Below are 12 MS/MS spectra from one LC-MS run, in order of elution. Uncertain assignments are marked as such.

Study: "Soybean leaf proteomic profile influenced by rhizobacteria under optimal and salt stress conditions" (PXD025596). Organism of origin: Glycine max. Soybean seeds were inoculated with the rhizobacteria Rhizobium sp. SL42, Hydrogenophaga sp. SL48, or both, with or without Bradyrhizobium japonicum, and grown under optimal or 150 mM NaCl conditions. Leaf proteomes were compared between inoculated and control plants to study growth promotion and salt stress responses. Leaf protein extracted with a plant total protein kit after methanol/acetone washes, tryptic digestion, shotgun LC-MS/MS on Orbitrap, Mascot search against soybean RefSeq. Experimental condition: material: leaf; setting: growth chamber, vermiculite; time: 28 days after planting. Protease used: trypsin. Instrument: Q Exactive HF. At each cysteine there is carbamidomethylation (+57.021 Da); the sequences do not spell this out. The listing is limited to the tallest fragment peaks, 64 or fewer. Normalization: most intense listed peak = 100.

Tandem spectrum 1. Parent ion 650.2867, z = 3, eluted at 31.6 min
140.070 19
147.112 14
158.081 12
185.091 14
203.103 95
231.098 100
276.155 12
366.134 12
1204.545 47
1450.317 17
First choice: TEASNNQGGAENEENKEK [tentative]
Ion assignments: 147.11 y1 +K; 276.16 y2 +E; 1204.55 y11; 231.10 b2 +TE; 203.10 a2

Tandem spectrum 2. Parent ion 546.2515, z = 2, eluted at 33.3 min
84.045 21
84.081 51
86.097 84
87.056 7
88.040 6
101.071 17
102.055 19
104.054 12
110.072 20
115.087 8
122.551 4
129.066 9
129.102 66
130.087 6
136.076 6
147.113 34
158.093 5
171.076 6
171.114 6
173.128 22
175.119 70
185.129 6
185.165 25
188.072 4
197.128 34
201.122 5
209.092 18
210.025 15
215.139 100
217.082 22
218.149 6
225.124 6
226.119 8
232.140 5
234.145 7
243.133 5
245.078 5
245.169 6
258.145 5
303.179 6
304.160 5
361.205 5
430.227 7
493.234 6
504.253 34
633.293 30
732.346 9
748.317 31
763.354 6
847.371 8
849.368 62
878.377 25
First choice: EITDESNQR [firm]
Mods: none
Formula: C42H70N14O20
Theoretical neutral mass: 1090.4891 Da
Bonds covered: 6 of 8
Protein: Dentin sialophosphoprotein-like (LOC102661936, K7KPK3)
Residues: 246-254
Ion assignments: 175.12 y1 +R; 303.18 y2 +Q; 504.25 y4 +SN; 633.29 y5 +E; 748.32 y6 +D; 849.37 y7 +T; 243.13 b2 +EI; 158.09 y1-NH3; 225.12 b2-H2O; 102.06 a1; 215.14 a2; 217.08 TD internal; 245.08 DE internal; 84.05 immonium E-H2O; 86.10 immonium L/I; 87.06 immonium N; 88.04 immonium D; 101.07 immonium Q

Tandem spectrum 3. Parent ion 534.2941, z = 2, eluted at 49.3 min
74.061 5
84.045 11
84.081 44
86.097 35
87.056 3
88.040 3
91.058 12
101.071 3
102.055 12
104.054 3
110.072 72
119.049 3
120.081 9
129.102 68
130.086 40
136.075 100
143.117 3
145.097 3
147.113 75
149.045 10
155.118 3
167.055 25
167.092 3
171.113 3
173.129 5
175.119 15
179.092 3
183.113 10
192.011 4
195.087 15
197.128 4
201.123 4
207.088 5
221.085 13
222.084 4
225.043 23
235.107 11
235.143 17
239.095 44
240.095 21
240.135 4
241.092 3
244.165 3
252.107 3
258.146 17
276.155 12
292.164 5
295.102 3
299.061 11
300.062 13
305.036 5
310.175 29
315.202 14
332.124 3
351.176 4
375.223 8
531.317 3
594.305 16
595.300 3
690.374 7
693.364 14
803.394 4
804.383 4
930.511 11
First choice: HGGVSVGVVEK [firm]
Mods: none
Formula: C46H78N14O15
Theoretical neutral mass: 1066.5771 Da
Bonds covered: 9 of 10
Ion assignments: 147.11 y1 +K; 276.16 y2 +E; 375.22 y3 +V; 531.32 y5 +GV; 930.51 y10; 195.09 b2 +HG; 252.11 b3 +G; 351.18 b4 +V; 594.31 b7 +SVG; 693.36 b8 +V; 129.10 y1-H2O; 130.09 y1-NH3; 258.15 y2-H2O; 167.09 a2; 84.05 immonium E-H2O; 84.08 immonium K-NH3; 102.06 immonium E; 110.07 immonium H

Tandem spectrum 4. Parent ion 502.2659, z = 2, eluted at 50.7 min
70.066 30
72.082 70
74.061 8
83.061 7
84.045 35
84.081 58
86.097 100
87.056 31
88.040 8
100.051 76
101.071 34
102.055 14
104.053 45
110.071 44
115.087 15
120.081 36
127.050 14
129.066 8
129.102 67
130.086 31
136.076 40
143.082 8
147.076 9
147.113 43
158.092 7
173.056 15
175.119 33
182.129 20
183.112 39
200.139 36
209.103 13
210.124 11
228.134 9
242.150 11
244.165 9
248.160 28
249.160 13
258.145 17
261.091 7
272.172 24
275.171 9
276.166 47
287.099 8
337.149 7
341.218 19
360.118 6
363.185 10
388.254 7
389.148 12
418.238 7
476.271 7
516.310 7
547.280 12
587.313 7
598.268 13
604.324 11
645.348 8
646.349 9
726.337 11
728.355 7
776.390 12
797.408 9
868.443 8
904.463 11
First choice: QVMEQLQK [firm]
Mods: none
Formula: C42H74N12O14S
Theoretical neutral mass: 1002.5168 Da
Bonds covered: 6 of 7
Ion assignments: 147.11 y1 +K; 275.17 y2 +Q; 388.25 y3 +L; 516.31 y4 +Q; 645.35 y5 +E; 776.39 y6 +M; 228.13 b2 +QV; 129.10 y1-H2O; 130.09 y1-NH3; 258.15 y2-NH3; 210.12 b2-H2O; 598.27 b5-H2O; 101.07 a1; 200.14 a2; 389.15 MEQ internal; 72.08 immonium V; 84.05 immonium E-H2O; 84.08 immonium K-NH3; 86.10 immonium L/I; 102.06 immonium E; 104.05 immonium M

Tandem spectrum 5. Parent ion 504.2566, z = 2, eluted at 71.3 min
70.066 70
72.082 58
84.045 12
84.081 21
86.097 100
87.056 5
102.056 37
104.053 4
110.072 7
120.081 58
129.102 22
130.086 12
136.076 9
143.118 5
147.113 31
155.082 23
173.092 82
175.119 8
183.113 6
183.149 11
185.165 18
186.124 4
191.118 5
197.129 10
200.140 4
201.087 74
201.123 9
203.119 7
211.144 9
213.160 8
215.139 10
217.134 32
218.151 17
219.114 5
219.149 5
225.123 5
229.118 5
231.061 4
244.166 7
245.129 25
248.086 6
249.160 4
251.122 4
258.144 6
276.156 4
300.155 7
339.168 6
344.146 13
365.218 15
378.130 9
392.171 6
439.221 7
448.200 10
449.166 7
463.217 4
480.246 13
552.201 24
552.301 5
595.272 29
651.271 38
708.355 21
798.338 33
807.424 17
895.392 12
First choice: AEVIDDFAK [firm]
Mods: none
Formula: C45H70N10O16
Theoretical neutral mass: 1006.4971 Da
Bonds covered: 7 of 8
Ion assignments: 147.11 y1 +K; 218.15 y2 +A; 365.22 y3 +F; 480.25 y4 +D; 595.27 y5 +D; 708.36 y6 +I; 807.42 y7 +V; 201.09 b2 +AE; 300.16 b3 +V; 129.10 y1-H2O; 130.09 y1-NH3; 200.14 y2-H2O; 201.12 y2-NH3; 463.22 y4-NH3; 173.09 a2; 185.17 VI-CO internal; 191.12 FA-CO internal; 213.16 VI internal; 219.11 FA internal; 229.12 EV internal; 231.06 DD internal; 344.15 IDD internal; 378.13 DDF internal; 449.17 DDFA internal; 72.08 immonium V; 84.05 immonium E-H2O; 84.08 immonium K-NH3; 86.10 immonium L/I; 102.06 immonium E; 120.08 immonium F
Likely interfering peptide: IPFVCGCR, 2+, precursor 504.74. Ions: 175.12 y1; 211.14 b2; 392.17 y3; 552.20 y4; 651.27 y5; 798.34 y6; 895.39 y7

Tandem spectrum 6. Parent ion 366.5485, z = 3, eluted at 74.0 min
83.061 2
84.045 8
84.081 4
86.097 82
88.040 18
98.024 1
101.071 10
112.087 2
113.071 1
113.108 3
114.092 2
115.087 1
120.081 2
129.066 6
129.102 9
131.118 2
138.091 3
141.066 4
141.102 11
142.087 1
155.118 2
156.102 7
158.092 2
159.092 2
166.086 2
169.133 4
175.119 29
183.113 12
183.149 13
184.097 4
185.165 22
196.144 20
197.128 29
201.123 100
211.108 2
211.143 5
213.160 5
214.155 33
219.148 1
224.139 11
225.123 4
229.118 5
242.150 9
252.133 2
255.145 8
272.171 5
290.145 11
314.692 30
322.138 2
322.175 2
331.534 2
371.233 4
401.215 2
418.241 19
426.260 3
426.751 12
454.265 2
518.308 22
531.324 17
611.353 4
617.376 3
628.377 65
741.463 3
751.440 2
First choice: DLQLPLKDR [firm]
Mods: none
Formula: C48H84N14O15
Theoretical neutral mass: 1096.6241 Da
Bonds covered: 7 of 8
Ion assignments: 175.12 y1 +R; 290.15 y2 +D; 418.24 y3 +K; 531.32 y4 +L; 628.38 y5 +P; 314.69 y5++; 741.46 y6 +L; 371.23 y6++; 229.12 b2 +DL; 158.09 y1-NH3; 401.22 y3-NH3; 611.35 y5-NH3; 426.26 y7-H2O++; 426.75 y7-NH3++; 211.11 b2-H2O; 88.04 a1; 201.12 a2; 183.15 LP-CO internal; 211.14 LP internal; 214.16 LQ-CO internal; 242.15 LQ internal; 454.27 PLKD internal; 84.05 immonium Q-NH3; 84.08 immonium K-NH3; 86.10 immonium L/I; 101.07 immonium Q; 112.09 immonium R-NH3

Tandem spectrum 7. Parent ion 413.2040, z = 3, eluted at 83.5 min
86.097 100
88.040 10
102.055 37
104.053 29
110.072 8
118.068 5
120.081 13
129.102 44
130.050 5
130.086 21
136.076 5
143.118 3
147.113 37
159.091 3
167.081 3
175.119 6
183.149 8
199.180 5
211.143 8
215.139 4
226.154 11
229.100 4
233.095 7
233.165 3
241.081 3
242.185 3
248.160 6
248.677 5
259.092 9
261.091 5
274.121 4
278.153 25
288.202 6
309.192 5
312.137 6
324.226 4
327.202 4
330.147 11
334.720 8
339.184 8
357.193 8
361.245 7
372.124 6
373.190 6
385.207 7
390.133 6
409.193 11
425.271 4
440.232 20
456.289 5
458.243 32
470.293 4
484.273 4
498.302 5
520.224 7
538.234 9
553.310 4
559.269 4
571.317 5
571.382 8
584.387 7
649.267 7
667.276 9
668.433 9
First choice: KPMTLEEMMK [firm]
Mods: none
Formula: C52H92N12O16S3
Theoretical neutral mass: 1236.5916 Da
Bonds covered: 8 of 9
Ion assignments: 147.11 y1 +K; 278.15 y2 +M; 409.19 y3 +M; 538.23 y4 +E; 667.28 y5 +E; 226.15 b2 +KP; 357.19 b3 +M; 458.24 b4 +T; 129.10 y1-H2O; 130.09 y1-NH3; 520.22 y4-H2O; 649.27 y5-H2O; 339.18 b3-H2O; 440.23 b4-H2O; 553.31 b5-H2O; 215.14 TL internal; 229.10 PM internal; 233.10 MT internal; 241.08 EE-H2O internal; 259.09 EE internal; 261.09 EM internal; 312.14 PMT-H2O internal; 330.15 PMT internal; 372.12 EEM-H2O internal; 390.13 EEM internal; 86.10 immonium L/I; 102.06 immonium E; 104.05 immonium M
Likely interfering peptide: IKEVVPPILTK, 3+, precursor 412.94. Ions: 242.19 b2; 248.16 y2; 361.25 y3; 470.29 b4; 571.38 y5; 668.43 y6

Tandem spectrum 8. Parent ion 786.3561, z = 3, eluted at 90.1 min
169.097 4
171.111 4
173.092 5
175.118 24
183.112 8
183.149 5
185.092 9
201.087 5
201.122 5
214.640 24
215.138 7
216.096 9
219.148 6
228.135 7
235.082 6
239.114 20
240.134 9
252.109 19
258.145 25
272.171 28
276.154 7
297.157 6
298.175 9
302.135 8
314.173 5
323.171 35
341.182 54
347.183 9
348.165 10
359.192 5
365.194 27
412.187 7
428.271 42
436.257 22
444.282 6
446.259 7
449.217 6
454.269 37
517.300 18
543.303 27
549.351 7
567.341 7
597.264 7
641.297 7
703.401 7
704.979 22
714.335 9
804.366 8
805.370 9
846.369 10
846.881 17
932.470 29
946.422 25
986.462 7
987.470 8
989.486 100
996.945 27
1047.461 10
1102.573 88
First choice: LNHTAEYFTSEGWYDDRPR [firm]
Mods: none
Formula: C105H145N29O34
Theoretical neutral mass: 2356.0509 Da
Bonds covered: 9 of 18
Protein: 1,4-alpha-glucan-branching enzyme 1, chloroplastic/amyloplastic (LOC100816963, I1JPY7)
Residues: 809-827
Ion assignments: 175.12 y1 +R; 272.17 y2 +P; 428.27 y3 +R; 214.64 y3++; 543.30 y4 +D; 597.26 y9++; 846.37 y13++; 946.42 y15++ +AE; 996.95 y16++ +T; 228.14 b2 +LN; 365.19 b3 +H; 641.30 y5-NH3; 804.37 y6-NH3; 1047.46 y8-NH3; 347.18 b3-H2O; 348.17 b3-NH3; 449.22 b4-NH3; 302.14 TAE internal; 412.19 YFT internal

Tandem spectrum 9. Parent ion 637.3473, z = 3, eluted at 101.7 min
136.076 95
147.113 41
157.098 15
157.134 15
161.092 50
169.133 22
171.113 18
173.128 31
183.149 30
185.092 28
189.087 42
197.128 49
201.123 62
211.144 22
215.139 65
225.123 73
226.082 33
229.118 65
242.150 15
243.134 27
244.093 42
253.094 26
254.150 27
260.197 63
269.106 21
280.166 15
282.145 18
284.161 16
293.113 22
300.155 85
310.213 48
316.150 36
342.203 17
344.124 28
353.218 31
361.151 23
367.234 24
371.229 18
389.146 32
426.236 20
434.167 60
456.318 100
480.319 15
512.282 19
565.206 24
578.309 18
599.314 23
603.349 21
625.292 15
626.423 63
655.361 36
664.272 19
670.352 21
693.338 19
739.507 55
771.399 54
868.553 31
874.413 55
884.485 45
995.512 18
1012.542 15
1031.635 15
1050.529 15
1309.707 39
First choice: TSIDLAPSLQLTASHDLK [firm]
Mods: none
Formula: C83H140N22O29
Theoretical neutral mass: 1909.0157 Da
Bonds covered: 10 of 17
Ion assignments: 147.11 y1 +K; 260.20 y2 +L; 512.28 y4 +HD; 599.31 y5 +S; 670.35 y6 +A; 771.40 y7 +T; 884.49 y8 +L; 1012.54 y9 +Q; 1309.71 y12 +PSL; 655.36 y12++; 189.09 b2 +TS; 995.51 y9-NH3; 284.16 b3-H2O; 161.09 a2; 300.16 DLA internal; 316.15 SID internal; 342.20 IDL internal; 426.24 PSLQ internal

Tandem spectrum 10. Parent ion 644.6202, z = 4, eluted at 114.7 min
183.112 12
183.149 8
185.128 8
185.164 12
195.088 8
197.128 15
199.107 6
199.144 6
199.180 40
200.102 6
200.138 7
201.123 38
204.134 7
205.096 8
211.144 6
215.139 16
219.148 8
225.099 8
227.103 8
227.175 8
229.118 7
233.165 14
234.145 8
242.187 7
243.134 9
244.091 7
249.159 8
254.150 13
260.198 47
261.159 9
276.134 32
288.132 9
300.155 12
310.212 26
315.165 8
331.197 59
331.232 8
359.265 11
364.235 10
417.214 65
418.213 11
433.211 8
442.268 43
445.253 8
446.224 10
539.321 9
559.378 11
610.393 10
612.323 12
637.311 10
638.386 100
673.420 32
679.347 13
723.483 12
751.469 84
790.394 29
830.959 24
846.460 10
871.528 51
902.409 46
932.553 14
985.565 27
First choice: KIEAPVLFQGIGHSLNPTNSLVLK [good]
Mods: none
Formula: C118H195N31O33
Theoretical neutral mass: 2574.4534 Da
Bonds covered: 11 of 23
Ion assignments: 260.20 y2 +LK; 359.27 y3 +V; 559.38 y5 +SL; 673.42 y6 +N; 871.53 y8 +PT; 985.57 y9 +N; 242.19 b2 +KI; 442.27 b4 +EA; 539.32 b5 +P; 638.39 b6 +V; 751.47 b7 +L; 830.96 y16-NH3++; 261.16 b5-H2O++; 610.39 a6; 310.21 PVL internal; 315.17 SLN internal

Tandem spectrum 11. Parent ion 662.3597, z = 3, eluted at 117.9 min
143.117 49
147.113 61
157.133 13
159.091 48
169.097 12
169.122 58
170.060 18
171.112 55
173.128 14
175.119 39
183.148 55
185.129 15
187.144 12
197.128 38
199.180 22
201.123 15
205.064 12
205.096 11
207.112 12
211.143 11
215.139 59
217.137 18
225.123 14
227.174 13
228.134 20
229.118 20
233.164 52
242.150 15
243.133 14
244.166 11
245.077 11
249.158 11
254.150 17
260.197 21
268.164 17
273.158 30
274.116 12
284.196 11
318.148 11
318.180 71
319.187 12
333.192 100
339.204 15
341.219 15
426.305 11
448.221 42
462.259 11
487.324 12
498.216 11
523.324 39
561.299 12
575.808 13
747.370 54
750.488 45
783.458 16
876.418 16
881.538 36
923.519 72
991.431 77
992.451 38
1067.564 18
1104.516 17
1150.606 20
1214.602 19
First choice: IGFLGLGIM(+15.99)GSPMAHNLLK [firm]
Mods: oxidation on M9
Formula: C90H149N23O23S2
Theoretical neutral mass: 1984.0638 Da
Bonds covered: 9 of 18
Ion assignments: 147.11 y1 +K; 260.20 y2 +L; 187.14 y3++ +L; 487.32 y4 +N; 244.17 y4++; 923.52 y8; 462.26 y8++; 1067.56 y10 +GS; 1214.60 y11 +M(+15.99); 171.11 b2 +IG; 318.18 b3 +F; 1150.61 y11-CH4SO; 143.12 a2; 228.13 GLG internal; 284.20 LGL internal; 318.15 GIM(+15.99) internal; 341.22 NLL internal
Likely interfering peptide: VKPLGALAMIDEGELDWK, 3+, precursor 662.35. Ions: 333.19 y2; 448.22 y3; 561.30 y4; 747.37 y6; 750.49 b8; 991.43 y8; 1104.52 y9

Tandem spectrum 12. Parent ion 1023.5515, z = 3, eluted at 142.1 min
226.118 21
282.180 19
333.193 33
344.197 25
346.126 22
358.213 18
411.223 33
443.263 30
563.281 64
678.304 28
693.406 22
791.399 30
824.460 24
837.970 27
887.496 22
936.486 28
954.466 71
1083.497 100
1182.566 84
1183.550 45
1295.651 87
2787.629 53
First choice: VPVFIHNEKPIAESLVIVEYIDETWK [good]
Mods: none
Formula: C145H222N32O41
Theoretical neutral mass: 3067.6270 Da
Bonds covered: 12 of 25
Ion assignments: 333.19 y2 +WK; 563.28 y4 +ET; 678.30 y5 +D; 791.40 y6 +I; 954.47 y7 +Y; 1083.50 y8 +E; 1182.57 y9 +V; 1295.65 y10 +I; 443.26 b4; 693.41 b6 +IH; 936.49 b8 +NE; 837.97 b15++; 887.50 b16++ +V; 282.18 PIA internal; 344.20 PVF internal; 346.13 DET internal; 411.22 PIAE internal